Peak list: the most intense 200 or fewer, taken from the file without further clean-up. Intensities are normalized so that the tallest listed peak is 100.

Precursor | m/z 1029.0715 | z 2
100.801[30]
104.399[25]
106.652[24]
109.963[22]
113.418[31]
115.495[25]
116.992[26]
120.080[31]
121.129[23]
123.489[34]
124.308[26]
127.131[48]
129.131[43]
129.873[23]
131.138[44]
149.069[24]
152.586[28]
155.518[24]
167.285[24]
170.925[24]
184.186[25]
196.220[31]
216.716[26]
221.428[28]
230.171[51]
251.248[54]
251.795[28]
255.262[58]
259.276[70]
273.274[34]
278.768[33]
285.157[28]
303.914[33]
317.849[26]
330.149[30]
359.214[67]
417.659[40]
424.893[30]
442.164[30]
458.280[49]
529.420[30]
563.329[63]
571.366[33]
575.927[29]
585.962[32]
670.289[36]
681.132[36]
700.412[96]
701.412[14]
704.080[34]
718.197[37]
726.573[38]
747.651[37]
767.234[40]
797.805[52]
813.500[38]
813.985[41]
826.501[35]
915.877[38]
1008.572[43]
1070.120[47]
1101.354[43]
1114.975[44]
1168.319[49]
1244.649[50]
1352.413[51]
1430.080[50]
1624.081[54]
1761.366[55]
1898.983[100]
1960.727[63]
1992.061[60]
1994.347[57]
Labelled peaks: Imm-F 120.080 | tag reporter 127.131 | tag reporter 129.131 | tag reporter 131.138 | whole tag 230.171 | b1 359.214 | b2 458.280 | y4 563.329 | b3 571.366 | b4 700.412 | b4+i 701.412 | b5 813.500 | y10 1244.649
Leading candidate: [TMT6plex]-EVIELPLMNPELFQR, 90%
Precursor error: +2.7 ppm | Bond coverage: 6 of 14 | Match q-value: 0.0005 | Measured neutral mass: 2056.128 Da | Order not fixed by the main ion series: P6-E11, L12-R15

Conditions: The sample was prepared from Mytilus galloprovincialis. Sample conditions: run type: fraction series; material: hemocytes; tmt mix: 5 control and 5 Vibrio splendidus infected pools; fraction: high pH fraction 6. Protease for the digest: trypsin. Measured on LTQ Orbitrap Elite.